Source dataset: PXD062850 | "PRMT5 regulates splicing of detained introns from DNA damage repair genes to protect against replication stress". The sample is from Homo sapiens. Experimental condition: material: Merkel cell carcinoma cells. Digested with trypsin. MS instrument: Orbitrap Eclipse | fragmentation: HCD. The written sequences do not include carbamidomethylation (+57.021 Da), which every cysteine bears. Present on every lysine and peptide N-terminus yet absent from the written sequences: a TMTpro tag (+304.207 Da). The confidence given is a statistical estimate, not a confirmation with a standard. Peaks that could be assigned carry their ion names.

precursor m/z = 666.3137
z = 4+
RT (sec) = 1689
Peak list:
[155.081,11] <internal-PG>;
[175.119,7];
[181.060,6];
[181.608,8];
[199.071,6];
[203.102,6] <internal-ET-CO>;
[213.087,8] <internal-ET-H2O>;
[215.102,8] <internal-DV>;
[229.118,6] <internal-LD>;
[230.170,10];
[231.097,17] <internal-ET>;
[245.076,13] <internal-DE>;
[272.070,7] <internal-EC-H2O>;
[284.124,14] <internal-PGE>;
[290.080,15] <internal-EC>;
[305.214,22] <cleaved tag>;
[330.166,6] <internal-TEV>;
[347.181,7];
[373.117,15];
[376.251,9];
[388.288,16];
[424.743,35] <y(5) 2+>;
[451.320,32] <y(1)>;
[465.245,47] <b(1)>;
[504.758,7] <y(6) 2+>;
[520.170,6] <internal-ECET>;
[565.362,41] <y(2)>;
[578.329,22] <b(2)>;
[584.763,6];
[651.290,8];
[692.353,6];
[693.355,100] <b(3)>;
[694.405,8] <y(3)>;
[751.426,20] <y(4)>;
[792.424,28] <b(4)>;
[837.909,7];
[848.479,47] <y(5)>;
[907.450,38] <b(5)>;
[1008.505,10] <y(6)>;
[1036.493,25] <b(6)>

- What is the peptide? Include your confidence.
  CLDVDECETEVCPGENK, 0.99

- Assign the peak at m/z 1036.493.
  m/z 1036.493 is assigned as b(6), that is, the first 6 residues (CLDVDE), charge 1+.

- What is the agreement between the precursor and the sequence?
  m/z (calc) = 666.3127; error = +1.5 ppm.

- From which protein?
  Protein disulfide isomerase CRELD1 (CRELD1, Q96HD1), residues 303 to 319.

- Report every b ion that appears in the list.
  b1, b2, b3, b4, b5 and b6.